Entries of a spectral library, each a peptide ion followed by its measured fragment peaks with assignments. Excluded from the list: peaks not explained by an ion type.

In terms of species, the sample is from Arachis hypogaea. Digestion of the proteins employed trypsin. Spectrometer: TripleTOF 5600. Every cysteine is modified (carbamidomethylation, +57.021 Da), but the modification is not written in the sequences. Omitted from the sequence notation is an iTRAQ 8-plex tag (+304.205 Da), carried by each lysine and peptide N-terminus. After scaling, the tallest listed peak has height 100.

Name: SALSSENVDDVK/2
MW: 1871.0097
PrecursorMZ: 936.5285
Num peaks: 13
392.246 51 b_1
451.318 57 y_1
463.284 52 b_2
550.385 64 y_2
596.300 41 y_8-H2O++
663.393 44 b_4
665.404 30 y_3
993.510 48 b_7
1207.604 26 b_9
1209.622 39 y_8
1296.655 40 y_9
1322.636 100 b_10
1480.800 32 y_11
Est. probability: 99%